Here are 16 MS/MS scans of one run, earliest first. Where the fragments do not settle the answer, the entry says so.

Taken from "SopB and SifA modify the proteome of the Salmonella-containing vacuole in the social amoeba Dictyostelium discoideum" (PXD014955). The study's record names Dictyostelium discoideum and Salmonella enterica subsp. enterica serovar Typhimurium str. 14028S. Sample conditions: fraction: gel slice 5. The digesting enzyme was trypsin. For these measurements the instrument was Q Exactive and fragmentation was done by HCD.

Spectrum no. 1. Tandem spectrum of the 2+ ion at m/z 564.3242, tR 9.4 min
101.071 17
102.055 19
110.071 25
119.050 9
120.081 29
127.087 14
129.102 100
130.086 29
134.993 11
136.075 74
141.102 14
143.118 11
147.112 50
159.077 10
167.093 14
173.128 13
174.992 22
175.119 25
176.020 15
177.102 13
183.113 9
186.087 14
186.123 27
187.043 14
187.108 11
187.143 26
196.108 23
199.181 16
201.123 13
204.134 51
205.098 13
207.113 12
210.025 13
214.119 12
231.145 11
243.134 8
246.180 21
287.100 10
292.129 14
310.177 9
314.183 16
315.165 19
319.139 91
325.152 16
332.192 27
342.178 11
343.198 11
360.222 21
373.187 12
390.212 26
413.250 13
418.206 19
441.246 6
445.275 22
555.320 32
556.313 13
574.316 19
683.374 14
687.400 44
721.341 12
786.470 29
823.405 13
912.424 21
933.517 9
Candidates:
1. (+27.99)-KGQVLEIQGK, probability 0.85
Mass error: -0.7 ppm | Share of listed intensity explained: 49% | Order taken from the database: K1-G2
Matched peaks: a(1) 129.10, y(2) 204.13, y(1) 147.11, y(6) 687.40, prec-H2O++ 555.32, y(1)-NH3 130.09, y(7) 786.47, y(3) 332.19, a(2) 186.12, b(7)-NH3++ 390.21, b(2)-H2O 196.11, y(4) 445.28, y(5) 574.32, imm E 102.06, y(3)-NH3 315.17, imm Q 101.07, b(3)-NH3 325.15, a(3) 314.18, b(6) 683.37, internal GQ 186.09, a(4) 413.25, y(5)-H2O 556.31, b(2) 214.12, y(2)-NH3 187.11, b(3) 342.18, internal LE 243.13, b(4) 441.25

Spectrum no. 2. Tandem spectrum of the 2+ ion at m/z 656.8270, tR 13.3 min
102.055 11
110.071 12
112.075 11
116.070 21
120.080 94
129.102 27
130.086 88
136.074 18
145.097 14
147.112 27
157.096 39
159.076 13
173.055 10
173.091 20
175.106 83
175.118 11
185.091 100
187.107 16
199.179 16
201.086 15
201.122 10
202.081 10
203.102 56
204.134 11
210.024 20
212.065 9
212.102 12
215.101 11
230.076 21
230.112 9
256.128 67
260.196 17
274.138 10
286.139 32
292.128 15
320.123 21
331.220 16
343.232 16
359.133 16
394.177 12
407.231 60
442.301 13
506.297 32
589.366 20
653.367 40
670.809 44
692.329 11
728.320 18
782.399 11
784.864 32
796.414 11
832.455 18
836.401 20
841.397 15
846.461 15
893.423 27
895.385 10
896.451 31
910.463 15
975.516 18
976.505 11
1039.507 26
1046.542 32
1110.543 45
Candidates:
1. TTAENE(+14.02)FVM(+15.99)LK, probability 0.50
2. TTAE(+14.02)NEFVM(+15.99)LK, probability 0.40
Matched peaks under the best match: b(2)-H2O 185.09, imm F 120.08, y(1)-NH3 130.09, a(2) 175.11, b(3)-H2O 256.13, y(3) 407.23, b(2) 203.10, y(9) 1110.54, y(5) 653.37, y(9)-CH4SO 1046.54, y(4) 506.30, y(1)-H2O 129.10, y(1) 147.11, y(8) 1039.51, internal TA 173.09, y(5)-CH4SO 589.37, y(8)-CH4SO 975.52, y(2) 260.20, y(3)-CH4SO 343.23, y(7) 910.46, internal AE 201.09, y(7)-CH4SO 846.46, internal TA-CO 145.10, y(4)-CH4SO 442.30, internal FVM(+15.99) 394.18, imm E 102.06, y(6) 796.41, b(3) 274.14

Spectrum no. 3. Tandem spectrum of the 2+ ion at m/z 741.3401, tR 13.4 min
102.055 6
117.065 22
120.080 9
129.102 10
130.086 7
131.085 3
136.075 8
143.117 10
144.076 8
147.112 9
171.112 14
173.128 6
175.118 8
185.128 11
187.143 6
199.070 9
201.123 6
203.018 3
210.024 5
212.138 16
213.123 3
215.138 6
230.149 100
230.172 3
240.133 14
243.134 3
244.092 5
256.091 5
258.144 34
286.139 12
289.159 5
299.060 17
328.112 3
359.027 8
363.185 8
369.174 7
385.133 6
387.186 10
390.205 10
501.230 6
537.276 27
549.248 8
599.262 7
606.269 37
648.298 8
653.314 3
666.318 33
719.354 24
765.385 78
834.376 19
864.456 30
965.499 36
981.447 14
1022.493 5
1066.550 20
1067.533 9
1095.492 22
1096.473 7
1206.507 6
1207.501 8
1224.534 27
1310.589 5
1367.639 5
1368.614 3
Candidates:
1. (+57.02)-SLENFDIGGESEK, probability 0.65
Matched peaks: a(2) 230.15, y(6) 606.27, b(2) 258.14, y(11) 1224.53, y(7) 719.35, y(10) 1095.49, a(1) 117.07, y(8) 834.38, b(2)-H2O 240.13, internal IG 171.11, y(9) 981.45, internal DIG 286.14, y(1)-H2O 129.10, internal IG-CO 143.12, b(3) 387.19, y(1) 147.11, imm F 120.08, y(3) 363.19, y(11)-NH3 1207.50, y(5) 549.25, b(5) 648.30, y(1)-NH3 130.09, b(3)-H2O 369.17, internal LE-CO 215.14, b(4) 501.23, imm E 102.06, internal EN 244.09, internal LE 243.13

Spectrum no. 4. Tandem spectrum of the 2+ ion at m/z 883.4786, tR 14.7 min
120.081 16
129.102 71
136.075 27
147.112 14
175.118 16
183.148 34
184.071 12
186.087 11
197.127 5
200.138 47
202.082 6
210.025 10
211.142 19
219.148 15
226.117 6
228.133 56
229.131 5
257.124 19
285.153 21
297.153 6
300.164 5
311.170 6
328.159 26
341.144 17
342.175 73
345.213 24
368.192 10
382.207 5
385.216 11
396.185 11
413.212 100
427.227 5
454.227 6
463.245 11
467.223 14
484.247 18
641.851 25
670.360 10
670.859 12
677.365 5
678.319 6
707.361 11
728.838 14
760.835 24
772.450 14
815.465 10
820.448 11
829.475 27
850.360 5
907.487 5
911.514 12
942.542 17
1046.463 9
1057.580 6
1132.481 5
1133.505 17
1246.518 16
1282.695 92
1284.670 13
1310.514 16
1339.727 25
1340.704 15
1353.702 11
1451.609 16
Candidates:
1. (+57.02)-VAGGAAPGADLGPVISAASK, probability 0.75
Matched peaks: b(5) 413.21, y(14) 1282.70, b(4) 342.18, a(1) 129.10, b(2) 228.13, a(2) 200.14, y(9) 829.48, y(14)++ 641.85, b(3) 285.15, internal AGGA 257.12, b(6) 484.25, internal PGAD 341.14, y(1) 147.11, y(8) 772.45, internal AGG 186.09, y(5) 463.25, a(5) 385.22, internal GAAP 297.15, y(11) 1057.58, internal PGADL 454.23, internal APG 226.12, internal PV 197.13, y(15)++ 677.37

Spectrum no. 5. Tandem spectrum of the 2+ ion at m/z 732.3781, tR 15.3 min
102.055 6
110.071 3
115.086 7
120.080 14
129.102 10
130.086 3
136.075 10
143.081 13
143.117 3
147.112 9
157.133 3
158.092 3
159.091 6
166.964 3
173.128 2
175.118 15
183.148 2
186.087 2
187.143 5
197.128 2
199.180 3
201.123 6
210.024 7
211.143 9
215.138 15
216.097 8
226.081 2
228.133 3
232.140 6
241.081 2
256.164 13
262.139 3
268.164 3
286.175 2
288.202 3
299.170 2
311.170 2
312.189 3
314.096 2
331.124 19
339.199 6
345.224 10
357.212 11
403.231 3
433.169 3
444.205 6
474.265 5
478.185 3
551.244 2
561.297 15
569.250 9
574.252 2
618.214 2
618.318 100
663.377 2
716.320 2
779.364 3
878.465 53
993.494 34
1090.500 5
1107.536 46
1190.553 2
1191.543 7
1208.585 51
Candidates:
1. AAITNDFIGSE(+57.02)LR, probability 0.70
Matched peaks: y(5) 618.32, y(7) 878.47, y(10) 1208.59, y(9) 1107.54, y(8) 993.49, internal TND 331.12, y(1) 175.12, y(4) 561.30, internal IT 215.14, imm F 120.08, b(2) 143.08, b(3) 256.16, b(4) 357.21, b(6)-NH3 569.25, internal TN 216.10, a(2) 115.09, internal ITND 444.21, b(4)-H2O 339.20, y(3) 474.27, internal IT-CO 187.14, y(2) 288.20, internal AIT-H2O 268.16, y(1)-NH3 158.09, internal IT-H2O 197.13, b(7)-NH3 716.32, internal AIT 286.18

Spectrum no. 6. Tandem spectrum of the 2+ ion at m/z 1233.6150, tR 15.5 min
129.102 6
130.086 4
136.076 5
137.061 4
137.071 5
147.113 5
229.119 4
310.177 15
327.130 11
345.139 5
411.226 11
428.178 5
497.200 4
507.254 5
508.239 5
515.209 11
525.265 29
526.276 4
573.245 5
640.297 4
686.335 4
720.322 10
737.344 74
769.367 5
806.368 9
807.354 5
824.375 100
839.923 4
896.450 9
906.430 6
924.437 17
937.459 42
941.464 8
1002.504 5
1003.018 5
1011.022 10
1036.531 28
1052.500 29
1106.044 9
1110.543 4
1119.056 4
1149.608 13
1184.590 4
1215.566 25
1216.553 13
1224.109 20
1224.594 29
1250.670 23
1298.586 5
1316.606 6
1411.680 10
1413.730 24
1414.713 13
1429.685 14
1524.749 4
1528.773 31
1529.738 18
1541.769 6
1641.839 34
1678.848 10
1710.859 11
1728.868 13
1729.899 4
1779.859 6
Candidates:
1. VETDQLTHQYTLVISPDNTYK via the M+1 peak, probability 0.99
Share of listed intensity explained: 88% | Order taken from the database: V1-E2, T3-D4
Matched peaks: y(7) 824.38, y(6) 737.34, y(8) 937.46, b(14) 1641.84, b(13) 1528.77, y(4) 525.27, b(9) 1052.50, prec-NH3++ 1224.59, y(9) 1036.53, b(10) 1215.57, y(12) 1413.73, y(11) 1250.67, prec-H2O++ 1224.11, b(8) 924.44, y(2) 310.18, b(12) 1429.69, y(10) 1149.61, b(15) 1728.87, internal PDN 327.13, b(15)-H2O 1710.86, y(3) 411.23, y(6)-NH3 720.32, y(14) 1678.85, b(12)-H2O 1411.68, y(17)++ 1011.02, y(7)-H2O 806.37, a(8) 896.45, y(1)-H2O 129.10, y(15) 1779.86, b(11) 1316.61, y(13) 1541.77, b(8)-H2O 906.43, b(11)-H2O 1298.59, y(4)-NH3 508.24, y(1) 147.11, b(5) 573.25, y(7)-NH3 807.35, imm Y 136.08, internal PDNT 428.18, y(17)-NH3++ 1002.50, b(7)-H2O 769.37, internal TDQ 345.14, y(4)-H2O 507.25, y(19)-NH3++ 1110.54, y(14)++ 839.92, b(6) 686.34, y(1)-NH3 130.09, y(5) 640.30, y(13)-NH3 1524.75, b(2) 229.12, y(19)++ 1119.06

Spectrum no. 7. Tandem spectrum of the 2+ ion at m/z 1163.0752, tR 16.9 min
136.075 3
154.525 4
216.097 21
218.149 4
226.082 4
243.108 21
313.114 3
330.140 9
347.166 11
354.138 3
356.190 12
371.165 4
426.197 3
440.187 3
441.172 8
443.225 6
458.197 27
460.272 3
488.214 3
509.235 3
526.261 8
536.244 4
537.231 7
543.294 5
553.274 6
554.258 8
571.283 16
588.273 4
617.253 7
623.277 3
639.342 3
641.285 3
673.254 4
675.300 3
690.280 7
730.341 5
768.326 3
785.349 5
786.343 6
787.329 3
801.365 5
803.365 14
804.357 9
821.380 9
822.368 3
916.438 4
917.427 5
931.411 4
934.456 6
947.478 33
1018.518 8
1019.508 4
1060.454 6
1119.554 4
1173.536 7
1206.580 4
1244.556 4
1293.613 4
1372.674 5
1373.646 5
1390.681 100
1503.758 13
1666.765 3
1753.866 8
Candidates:
1. SQNQISYIPSSTAPNFEEIAK via the M+1 peak, probability 0.99
Share of listed intensity explained: 76% | Order taken from the database: S1-Q2, S6-Y7, P14-E17, E18-I19, A20-K21
Matched peaks: y(13) 1390.68, y(8) 947.48, b(4) 458.20, internal QN 243.11, b(2) 216.10, b(5) 571.28, b(7)-H2O 803.37, y(14) 1503.76, internal NQI 356.19, b(7)-NH3 804.36, b(7) 821.38, b(3) 330.14, b(5)-NH3 554.26, y(16) 1753.87, b(4)-NH3 441.17, y(9) 1018.52, internal PNFEE 617.25, b(5)-H2O 553.27, b(8) 934.46, internal NQIS 443.23, internal PNFEEI 730.34, y(13)-H2O 1372.67, b(8)-NH3 917.43, y(13)-NH3 1373.65, y(12) 1293.61, b(8)-H2O 916.44, y(11) 1206.58, y(10) 1119.55, internal QNQ 371.17, y(2) 218.15, b(4)-H2O 440.19, b(6)-NH3 641.29, imm Y 136.08, y(4) 460.27, b(3)-NH3 313.11, internal PNFE 488.21

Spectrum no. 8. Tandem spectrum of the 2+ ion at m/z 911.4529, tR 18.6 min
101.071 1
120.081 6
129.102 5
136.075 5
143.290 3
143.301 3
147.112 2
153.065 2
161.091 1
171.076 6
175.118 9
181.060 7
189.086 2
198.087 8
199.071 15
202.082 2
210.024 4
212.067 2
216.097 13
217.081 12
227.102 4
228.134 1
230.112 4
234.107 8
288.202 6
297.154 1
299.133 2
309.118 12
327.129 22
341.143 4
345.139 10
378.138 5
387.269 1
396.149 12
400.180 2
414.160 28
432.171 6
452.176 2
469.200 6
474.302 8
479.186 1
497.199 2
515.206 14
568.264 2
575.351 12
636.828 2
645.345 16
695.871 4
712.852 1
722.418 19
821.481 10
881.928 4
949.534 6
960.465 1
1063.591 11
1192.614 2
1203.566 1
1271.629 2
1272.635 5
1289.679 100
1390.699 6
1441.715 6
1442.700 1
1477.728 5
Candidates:
1. (+27.99)-STQSTPENQVFTSVLR, probability 0.65
2. S(+27.99)TQSTPENQVFTSVLR, probability 0.15
3. ST(+27.99)QSTPENQVFTSVLR, probability 0.05
Matched peaks under the best match: y(11) 1289.68, b(4)-H2O 414.16, b(3)-H2O 327.13, y(6) 722.42, y(11)++ 645.35, b(2)-H2O 199.07, b(5)-H2O 515.21, internal QS 216.10, y(5) 575.35, b(2) 217.08, y(9) 1063.59, y(7) 821.48, b(3) 345.14, y(1) 175.12, internal QS-H2O 198.09, y(4) 474.30, y(2) 288.20, y(8) 949.53, b(4) 432.17, internal PENQ 469.20, imm F 120.08, internal TQ 230.11, y(12)++ 695.87, internal PEN 341.14, internal PE 227.10, y(10) 1192.61, a(2) 189.09, y(11)-NH3++ 636.83, internal QV 228.13, imm Q 101.07, y(3) 387.27

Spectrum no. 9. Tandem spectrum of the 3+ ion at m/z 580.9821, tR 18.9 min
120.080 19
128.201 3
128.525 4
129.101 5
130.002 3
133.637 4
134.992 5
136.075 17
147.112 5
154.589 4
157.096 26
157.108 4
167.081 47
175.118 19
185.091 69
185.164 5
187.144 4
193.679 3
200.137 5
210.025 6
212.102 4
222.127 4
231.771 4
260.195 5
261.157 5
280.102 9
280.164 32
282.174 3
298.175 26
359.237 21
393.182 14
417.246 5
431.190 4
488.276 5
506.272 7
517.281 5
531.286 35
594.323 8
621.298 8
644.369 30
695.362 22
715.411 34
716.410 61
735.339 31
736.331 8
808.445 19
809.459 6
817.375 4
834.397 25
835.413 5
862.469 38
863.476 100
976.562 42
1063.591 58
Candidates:
1. (+27.99)-NHLLDNVVITGNYLK, probability 0.90
Mass error: +2.2 ppm | Share of listed intensity explained: 19% | Order taken from the database: N1-H2, G11-Y13
Matched peaks: b(6) 735.34, b(7) 834.40, y(6) 695.36, y(7) 808.45, imm Y 136.08, b(3) 393.18, b(2) 280.10, b(5) 621.30, y(5) 594.32, b(4) 506.27, y(1)-H2O 129.10, y(1) 147.11, y(2) 260.20, b(7)-NH3 817.38

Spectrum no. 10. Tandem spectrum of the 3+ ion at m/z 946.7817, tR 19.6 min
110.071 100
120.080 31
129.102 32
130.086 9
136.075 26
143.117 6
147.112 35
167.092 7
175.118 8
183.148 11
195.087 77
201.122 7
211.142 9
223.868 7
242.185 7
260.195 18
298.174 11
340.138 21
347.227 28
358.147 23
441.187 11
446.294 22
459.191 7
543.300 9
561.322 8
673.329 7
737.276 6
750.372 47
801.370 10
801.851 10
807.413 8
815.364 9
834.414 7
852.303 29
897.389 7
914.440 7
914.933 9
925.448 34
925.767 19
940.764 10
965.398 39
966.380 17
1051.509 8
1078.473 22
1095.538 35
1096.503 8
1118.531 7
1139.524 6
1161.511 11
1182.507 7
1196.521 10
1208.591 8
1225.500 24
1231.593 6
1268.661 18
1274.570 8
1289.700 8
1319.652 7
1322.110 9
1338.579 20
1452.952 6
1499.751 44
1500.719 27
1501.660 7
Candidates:
1. HGYTYDDLIM(+15.99)LPGHINFSADDVSLK via the M+1 peak, probability 0.85
Share of listed intensity explained: 76% | Order taken from the database: H1-G2, Y5-D6, P12-G13, N16-F17, S18-D20
Matched peaks: imm H 110.07, b(2) 195.09, y(14)++ 750.37, y(14) 1499.75, b(8) 965.40, y(1) 147.11, y(10) 1095.54, y(1)-H2O 129.10, imm F 120.08, b(7) 852.30, y(3) 347.23, imm Y 136.08, b(10) 1225.50, b(3) 358.15, y(4) 446.29, b(9) 1078.47, b(3)-H2O 340.14, b(11) 1338.58, y(2) 260.20, internal LP-CO 183.15, b(4)-H2O 441.19, b(10)-CH4SO 1161.51, b(21)++ 1196.52, prec-NH3+++ 940.76, internal LP 211.14, y(1)-NH3 130.09, b(14)++ 815.36, y(23)++ 1322.11, y(5)-H2O 543.30, y(5) 561.32, y(11) 1208.59, a(2) 167.09, y(2)-H2O 242.19, internal SL 201.12, y(12)++ 673.33, y(8) 834.41, b(4) 459.19, b(6) 737.28, y(22)-H2O++ 1231.59

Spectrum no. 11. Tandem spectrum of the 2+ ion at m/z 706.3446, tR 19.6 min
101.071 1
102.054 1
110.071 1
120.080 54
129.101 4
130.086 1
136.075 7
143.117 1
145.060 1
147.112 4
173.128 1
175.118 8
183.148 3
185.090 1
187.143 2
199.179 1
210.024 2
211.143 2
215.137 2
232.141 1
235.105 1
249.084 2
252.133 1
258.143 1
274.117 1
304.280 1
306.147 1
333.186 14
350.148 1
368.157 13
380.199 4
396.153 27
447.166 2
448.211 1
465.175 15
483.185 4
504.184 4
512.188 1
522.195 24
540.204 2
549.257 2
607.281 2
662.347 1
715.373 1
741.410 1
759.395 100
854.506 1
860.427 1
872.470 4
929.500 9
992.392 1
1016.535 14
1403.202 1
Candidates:
1. (+27.99)-YGFSGIPITDTGR, probability 0.90
Mass error: -2.3 ppm | Share of listed intensity explained: 88% | Order taken from the database: Y1-G2
Matched peaks: y(7) 759.40, imm F 120.08, b(3) 396.15, b(5)-H2O 522.20, b(4)-H2O 465.18, y(3) 333.19, y(10) 1016.54, a(3) 368.16, y(9) 929.50, y(1) 175.12, imm Y 136.08, b(4) 483.19, y(7)++ 380.20, y(8) 872.47, internal IP-CO 183.15, b(5) 540.20, y(5) 549.26, internal IP 211.14, internal IT 215.14, internal IT-CO 187.14, b(2) 249.08, y(6) 662.35, internal SG 145.06, internal FS 235.11, internal SGI 258.14, y(2) 232.14, y(4) 448.21

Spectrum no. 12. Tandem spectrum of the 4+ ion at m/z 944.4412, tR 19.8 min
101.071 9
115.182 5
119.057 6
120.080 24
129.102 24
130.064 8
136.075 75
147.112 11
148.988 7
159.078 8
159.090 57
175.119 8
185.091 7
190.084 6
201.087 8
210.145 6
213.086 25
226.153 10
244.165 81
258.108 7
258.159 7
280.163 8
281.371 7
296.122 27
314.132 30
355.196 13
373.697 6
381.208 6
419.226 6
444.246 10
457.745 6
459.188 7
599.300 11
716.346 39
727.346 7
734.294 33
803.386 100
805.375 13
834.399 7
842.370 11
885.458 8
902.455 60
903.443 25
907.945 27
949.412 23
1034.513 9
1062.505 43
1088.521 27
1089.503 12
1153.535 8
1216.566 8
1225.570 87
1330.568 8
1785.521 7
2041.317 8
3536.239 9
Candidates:
1. KSDIFQDDIYPDTYAGEPSLTAEQWVSGTNAEPK via the M+2 peak, probability 0.90
Share of listed intensity explained: 67% | Order taken from the database: K1-I4, F5-D7, D8-I9, P11-E17, P18-W25, S27-E32
Matched peaks: y(8) 803.39, b(10) 1225.57, y(2) 244.17, imm Y 136.08, y(9) 902.46, imm W 159.09, b(9) 1062.51, b(3)-NH3 314.13, y(17)++ 907.95, internal PD 213.09, imm F 120.08, y(1)-H2O 129.10, y(3)-H2O 355.20, y(1) 147.11, internal PSLTAE 599.30, b(14)-H2O++ 842.37, y(2)-H2O 226.15, b(4) 444.25, a(9) 1034.51, imm Q 101.07, internal AE 201.09, b(7) 834.40, internal EQ 258.11, internal PS 185.09

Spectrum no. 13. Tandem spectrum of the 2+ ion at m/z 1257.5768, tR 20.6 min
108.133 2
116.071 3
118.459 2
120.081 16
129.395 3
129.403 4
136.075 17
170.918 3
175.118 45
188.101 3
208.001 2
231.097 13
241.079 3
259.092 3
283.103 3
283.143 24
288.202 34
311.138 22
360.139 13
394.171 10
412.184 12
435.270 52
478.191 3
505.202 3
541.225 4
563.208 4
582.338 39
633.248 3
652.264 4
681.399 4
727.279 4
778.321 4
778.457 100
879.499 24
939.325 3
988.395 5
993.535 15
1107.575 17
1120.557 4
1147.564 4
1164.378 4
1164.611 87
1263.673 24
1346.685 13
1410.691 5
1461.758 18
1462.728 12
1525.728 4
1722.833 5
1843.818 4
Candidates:
1. FYTEEGNFDM(+15.99)VGNNTPVFFIR via the M+1 peak, probability 0.99
Share of listed intensity explained: 85% | Order taken from the database: F1-Y2, E5-G6, N7-F8
Matched peaks: y(6) 778.46, y(10) 1164.61, y(3) 435.27, y(1) 175.12, y(4) 582.34, y(2) 288.20, y(7) 879.50, y(11) 1263.67, a(2) 283.14, b(2) 311.14, imm Y 136.08, y(9) 1107.58, imm F 120.08, y(8) 993.54, internal TEE 360.14, internal TE 231.10, b(3) 412.18, b(3)-H2O 394.17, y(12) 1410.69, b(8) 988.40, y(13) 1525.73, b(6) 727.28, b(5)-H2O 652.26, y(10)-NH3 1147.56, y(5) 681.40, b(4) 541.23, internal EE-H2O 241.08, internal EE 259.09

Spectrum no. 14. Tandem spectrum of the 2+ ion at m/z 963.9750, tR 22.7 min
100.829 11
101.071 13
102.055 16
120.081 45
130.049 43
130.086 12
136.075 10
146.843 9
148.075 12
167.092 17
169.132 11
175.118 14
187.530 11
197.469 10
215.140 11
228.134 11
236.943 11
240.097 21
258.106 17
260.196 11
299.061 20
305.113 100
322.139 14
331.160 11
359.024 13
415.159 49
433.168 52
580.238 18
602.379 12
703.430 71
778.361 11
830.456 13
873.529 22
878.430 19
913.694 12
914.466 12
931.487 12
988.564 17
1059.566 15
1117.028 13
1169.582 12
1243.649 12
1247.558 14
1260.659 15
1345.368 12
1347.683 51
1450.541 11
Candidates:
1. (+27.99)-FEQFSSNADAVTTQILK, probability 0.85
Mass error: -0.8 ppm | Share of listed intensity explained: 62% | Order taken from the database: F1-E2, S6-A8, A10-V11, T13-I15, L16-K17
Matched peaks: b(2) 305.11, y(6) 703.43, b(3) 433.17, y(13) 1347.68, b(3)-H2O 415.16, imm F 120.08, y(8) 873.53, internal EQ-H2O 240.10, b(4) 580.24, internal EQ 258.11, y(9) 988.56, imm E 102.06, y(12) 1260.66, internal FSS 322.14, imm Q 101.07, y(12)-NH3 1243.65, a(1) 148.08, y(1)-NH3 130.09, y(5) 602.38, y(2) 260.20, internal TTQ 331.16

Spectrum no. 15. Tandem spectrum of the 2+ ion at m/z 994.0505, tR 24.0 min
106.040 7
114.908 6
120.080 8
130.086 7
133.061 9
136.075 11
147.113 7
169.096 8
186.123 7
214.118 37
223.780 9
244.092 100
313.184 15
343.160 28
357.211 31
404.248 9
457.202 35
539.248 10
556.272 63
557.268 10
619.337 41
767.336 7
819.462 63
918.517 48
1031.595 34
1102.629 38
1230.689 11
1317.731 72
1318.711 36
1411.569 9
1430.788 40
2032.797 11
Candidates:
1. DQVNVISQALVSLSQGSLK via the M+1 peak, probability 0.99
Share of listed intensity explained: 76% | Order taken from the database: D1-Q2, S12-L13, S14-Q15, G16-L18
Matched peaks: b(2) 244.09, y(13) 1317.73, b(5) 556.27, y(8) 819.46, y(9) 918.52, y(6) 619.34, y(11) 1102.63, internal VN 214.12, b(4) 457.20, y(10) 1031.60, b(3) 343.16, internal VNV 313.18, y(12) 1230.69, b(5)-NH3 539.25, y(4) 404.25, internal VN-CO 186.12, y(1) 147.11, y(1)-NH3 130.09

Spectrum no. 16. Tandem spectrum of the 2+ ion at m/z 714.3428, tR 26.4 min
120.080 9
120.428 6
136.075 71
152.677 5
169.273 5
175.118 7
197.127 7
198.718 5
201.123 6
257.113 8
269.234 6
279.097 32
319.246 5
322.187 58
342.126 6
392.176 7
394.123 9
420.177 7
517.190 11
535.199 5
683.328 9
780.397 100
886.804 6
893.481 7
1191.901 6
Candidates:
1. (+27.99)-LDYDIPVFDFR, probability 0.85
Mass error: -4.1 ppm | Share of listed intensity explained: 84% | Order taken from the database: L1-D2, P6-D9
Matched peaks: y(6) 780.40, imm Y 136.08, y(2) 322.19, internal DY 279.10, b(4)-H2O 517.19, imm F 120.08, internal DYD 394.12, b(2) 257.11, y(7) 893.48, a(3) 392.18, y(1) 175.12, b(3) 420.18, internal PV 197.13, b(4) 535.20